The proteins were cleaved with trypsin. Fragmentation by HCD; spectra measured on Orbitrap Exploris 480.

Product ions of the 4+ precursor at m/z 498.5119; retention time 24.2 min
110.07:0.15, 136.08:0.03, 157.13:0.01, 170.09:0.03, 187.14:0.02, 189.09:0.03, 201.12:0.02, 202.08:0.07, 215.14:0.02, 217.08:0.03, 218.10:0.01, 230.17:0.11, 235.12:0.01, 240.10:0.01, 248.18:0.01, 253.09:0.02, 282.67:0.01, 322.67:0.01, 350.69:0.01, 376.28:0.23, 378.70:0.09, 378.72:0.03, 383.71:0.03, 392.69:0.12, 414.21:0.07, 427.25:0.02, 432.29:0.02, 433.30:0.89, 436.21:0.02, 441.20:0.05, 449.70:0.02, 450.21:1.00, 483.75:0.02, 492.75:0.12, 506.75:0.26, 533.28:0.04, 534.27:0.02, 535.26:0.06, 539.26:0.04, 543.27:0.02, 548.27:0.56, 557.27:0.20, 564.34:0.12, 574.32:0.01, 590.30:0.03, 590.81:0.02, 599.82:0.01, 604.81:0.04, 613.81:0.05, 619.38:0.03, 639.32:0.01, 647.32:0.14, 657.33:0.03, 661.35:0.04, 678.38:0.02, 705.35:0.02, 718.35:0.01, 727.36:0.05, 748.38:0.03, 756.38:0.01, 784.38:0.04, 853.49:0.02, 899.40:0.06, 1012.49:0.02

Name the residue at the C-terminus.
The residue is lysine (K).

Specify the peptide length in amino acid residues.
Peptide length = 15 residues.

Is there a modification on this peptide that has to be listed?
Yes. The peptide carries the following: a TMT 6/10/11-plex tag on the N-terminus and a TMT 6/10/11-plex tag on K15.

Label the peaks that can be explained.
376.28 = y1 | 433.30 = y2 | 564.34 = y3 | 282.67 = y3 2+ | 678.38 = y4 | 533.28 = b3 | 590.30 = b4 | 647.32 = b5 | 784.38 = b6 | 392.69 = b6 2+ | 899.40 = b7 | 450.21 = b7 2+ | 1012.49 = b8 | 506.75 = b8 2+ | 557.27 = b9 2+ | 613.81 = b10 2+ | 657.33 = b11 2+ | 661.35 = y4-NH3 | 748.38 = y5-NH3 | 441.20 = b7-H2O 2+ | 548.27 = b9-H2O 2+ | 604.81 = b10-H2O 2+ | 705.35 = b12-H2O 2+ | 756.38 = a6 | 187.14 = int(IT-CO) | 189.09 = int(SE-CO) | 201.12 = int(LS) | 215.14 = int(IT) | 217.08 = int(SE) | 253.09 = int(HD) | 110.07 = imm H | 230.17 = tag ion

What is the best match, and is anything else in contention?
(tmt)-SSEGGHDITLSNMGK(tmt) - very strong, 99%

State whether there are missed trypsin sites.
Count: 0.

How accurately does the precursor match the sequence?
Theoretical m/z = 498.5122, thus error = -0.5 ppm.

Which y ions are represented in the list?
y1, y2, y3 and y4.

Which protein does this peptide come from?
Phthiocerol/phthiodiolone dimycocerosyl transferase (EU348_06910, A0A411DKP1, Chryseobacterium indologenes), residues 333 to 347.